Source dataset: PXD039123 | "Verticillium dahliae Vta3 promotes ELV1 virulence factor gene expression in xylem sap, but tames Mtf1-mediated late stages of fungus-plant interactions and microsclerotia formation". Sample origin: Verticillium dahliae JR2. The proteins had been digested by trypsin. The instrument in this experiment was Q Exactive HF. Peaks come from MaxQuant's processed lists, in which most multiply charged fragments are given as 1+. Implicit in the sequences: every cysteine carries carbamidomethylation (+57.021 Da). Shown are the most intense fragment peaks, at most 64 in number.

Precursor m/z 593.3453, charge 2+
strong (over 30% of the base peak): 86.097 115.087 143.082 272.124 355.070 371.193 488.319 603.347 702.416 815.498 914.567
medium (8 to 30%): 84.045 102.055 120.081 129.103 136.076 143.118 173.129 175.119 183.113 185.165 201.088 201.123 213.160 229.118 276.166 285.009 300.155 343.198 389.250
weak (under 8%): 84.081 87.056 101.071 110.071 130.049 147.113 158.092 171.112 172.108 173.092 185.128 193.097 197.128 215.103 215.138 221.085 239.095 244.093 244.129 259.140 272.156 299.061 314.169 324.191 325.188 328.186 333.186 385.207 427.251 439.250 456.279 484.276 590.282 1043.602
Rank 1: AAEVIVDVLTR
Probability: 99%
Formula: C52H92N14O17
Calculated monoisotopic mass: 1184.6765 Da
Backbone bonds with an ion: 9 of 10
Order not fixed by the main ion series: none
Peak identities:
815.498 → y7+
272.124 → b3+
143.082 → b2+
702.416 → y6+
86.097 → immonium L/I
488.319 → y4+
603.347 → y5+
115.087 → a2+
914.567 → y8+
371.193 → b4+
175.119 → y1+
201.123 → int. EV-CO
102.055 → immonium E
229.118 → int. EV
343.198 → y6-NH3++
185.165 → int. VI-CO
201.088 → int. AE
300.155 → int. AEV
276.166 → y2+
213.160 → int. VI
84.045 → immonium E-H2O
389.250 → y3+
1043.602 → y9+
158.092 → y1-NH3+
244.129 → a3+
484.276 → b5+
314.169 → int. VDV
215.138 → int. LT
259.140 → y2-NH3+
328.186 → int. IVD
197.128 → int. LT-H2O
456.279 → a5+
173.092 → int. AE-CO
215.103 → int. VD